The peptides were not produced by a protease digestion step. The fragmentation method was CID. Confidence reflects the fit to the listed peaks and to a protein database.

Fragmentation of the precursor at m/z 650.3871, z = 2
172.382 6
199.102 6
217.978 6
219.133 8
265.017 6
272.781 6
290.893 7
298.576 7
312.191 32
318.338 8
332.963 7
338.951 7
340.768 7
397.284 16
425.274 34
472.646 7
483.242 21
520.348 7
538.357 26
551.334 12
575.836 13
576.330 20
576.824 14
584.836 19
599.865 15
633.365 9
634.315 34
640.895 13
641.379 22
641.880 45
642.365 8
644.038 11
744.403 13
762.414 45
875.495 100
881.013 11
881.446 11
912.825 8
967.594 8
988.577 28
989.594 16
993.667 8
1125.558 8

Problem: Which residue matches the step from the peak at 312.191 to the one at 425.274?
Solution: The observed gap, 113.083, agrees with the residue mass of leucine or isoleucine (L/I), 113.084.

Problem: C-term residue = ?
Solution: Leucine or isoleucine (L/I).

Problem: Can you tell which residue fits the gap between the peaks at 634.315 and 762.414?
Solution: Peak-to-peak difference 128.099; matches lysine (K), residue mass 128.095.

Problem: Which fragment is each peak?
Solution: 219.133 is y2, 634.315 is y6, 762.414 is y7, 875.495 is y8, 988.577 is y9, 551.334 is y10(2+), 599.865 is y11(2+), 312.191 is b3, 425.274 is b4, 538.357 is b5, 967.594 is b9, 584.836 is b11(2+), 744.403 is y7-H2O, 520.348 is b5-H2O, 575.836 is b11-H2O(2+), 576.330 is b11-NH3(2+), 641.379 is prec-H2O(2+)

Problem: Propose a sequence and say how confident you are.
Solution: TPLILKPFGNSI - 0.99

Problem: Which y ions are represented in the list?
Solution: y2, y6, y7, y8, y9, y10 and y11.

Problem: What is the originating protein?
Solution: Delta(14)-sterol reductase LBR (LBR, Q14739), residues 118 to 129.

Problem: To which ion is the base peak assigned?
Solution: For m/z 875.495, the assignment is y8: the last 8 residues (LKPFGNSI), charge 1+.